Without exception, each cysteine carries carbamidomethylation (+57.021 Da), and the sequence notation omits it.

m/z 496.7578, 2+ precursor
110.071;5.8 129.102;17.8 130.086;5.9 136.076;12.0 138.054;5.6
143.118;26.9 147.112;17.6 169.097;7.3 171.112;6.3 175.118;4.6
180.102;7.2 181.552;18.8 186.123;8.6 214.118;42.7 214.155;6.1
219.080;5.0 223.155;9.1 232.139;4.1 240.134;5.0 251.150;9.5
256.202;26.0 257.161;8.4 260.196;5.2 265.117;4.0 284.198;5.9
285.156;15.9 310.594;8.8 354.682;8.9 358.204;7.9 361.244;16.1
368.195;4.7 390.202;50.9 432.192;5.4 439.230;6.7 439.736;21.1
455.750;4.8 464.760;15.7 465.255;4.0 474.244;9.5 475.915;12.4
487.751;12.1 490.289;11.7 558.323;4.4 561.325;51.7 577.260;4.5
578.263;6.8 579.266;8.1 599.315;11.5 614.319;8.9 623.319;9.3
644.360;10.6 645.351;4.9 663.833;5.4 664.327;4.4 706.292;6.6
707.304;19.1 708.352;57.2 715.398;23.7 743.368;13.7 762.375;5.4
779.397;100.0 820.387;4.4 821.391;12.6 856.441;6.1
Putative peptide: GGVAM[+15.9949]AETLK, 99%
PTMs: oxidation on M5; Bond coverage: 8 of 9; Protein's organism: Mus musculus; Neutral mass: 991.501 Da; Residues whose order the peaks leave open: none
Annotation:
110.071;5.8[n/a] 129.102;17.8[y1-H2O] 130.086;5.9[y1-NH3] 136.076;12.0[n/a] 138.054;5.6[n/a]
143.118;26.9[int(VA-CO)] 147.112;17.6[y1] 169.097;7.3[n/a] 171.112;6.3[int(VA)] 175.118;4.6[n/a]
180.102;7.2[n/a] 181.552;18.8[n/a] 186.123;8.6[a3] 214.118;42.7[b3] 214.155;6.1[n/a]
219.080;5.0[int(AM[+15.9949])] 223.155;9.1[n/a] 232.139;4.1[n/a] 240.134;5.0[n/a] 251.150;9.5[n/a]
256.202;26.0[n/a] 257.161;8.4[a4] 260.196;5.2[y2] 265.117;4.0[n/a] 284.198;5.9[n/a]
285.156;15.9[b4] 310.594;8.8[n/a] 354.682;8.9[y6++] 358.204;7.9[y7-CH4SO++] 361.244;16.1[y3]
368.195;4.7[b5-CH4SO] 390.202;50.9[y7++] 432.192;5.4[b5] 439.230;6.7[b6-CH4SO] 439.736;21.1[y8++]
455.750;4.8[n/a] 464.760;15.7[precursor-CH4SO++] 465.255;4.0[n/a] 474.244;9.5[n/a] 475.915;12.4[n/a]
487.751;12.1[precursor-H2O++] 490.289;11.7[y4] 558.323;4.4[n/a] 561.325;51.7[y5] 577.260;4.5[n/a]
578.263;6.8[n/a] 579.266;8.1[n/a] 599.315;11.5[n/a] 614.319;8.9[n/a] 623.319;9.3[n/a]
644.360;10.6[y6-CH4SO] 645.351;4.9[n/a] 663.833;5.4[n/a] 664.327;4.4[n/a] 706.292;6.6[n/a]
707.304;19.1[n/a] 708.352;57.2[y6] 715.398;23.7[y7-CH4SO] 743.368;13.7[n/a] 762.375;5.4[y7-NH3]
779.397;100.0[y7] 820.387;4.4[n/a] 821.391;12.6[n/a] 856.441;6.1[n/a]

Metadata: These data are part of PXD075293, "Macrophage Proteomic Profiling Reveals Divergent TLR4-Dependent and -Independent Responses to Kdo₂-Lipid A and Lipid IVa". Species of origin: Mus musculus. Immortalized mouse bone-marrow-derived macrophages were stimulated with hexa-acylated Kdo2-lipid A or tetra-acylated lipid IVa extracellularly, by transfection, or by Pam3CSK4 priming followed by transfection (non-canonical inflammasome stimulation), and profiled by label-free proteomics. These runs are a pilot comparing acyloxyacyl hydrolase (AOAH) knockout and wild-type macrophages under double stimulation with Kdo2-lipid A. Urea lysis, TCEP reduction, iodoacetamide alkylation, overnight trypsin digestion, C18 ZipTip desalting; nano-LC C18 50 cm column, 190 min gradient, Orbitrap Fusion Eclipse, positive mode, data-dependent HCD, label-free. Recorded for this sample: strain: immortalized bone-marrow-derived macrophages (iBMDM); material: cells; genotype: wild type; treatment: Pam3CSK4 priming then transfected Kdo2-lipid A (double stimulation); time: 6 h priming then 24 h transfection. Enzyme used for proteolysis: trypsin. Fragmented using HCD.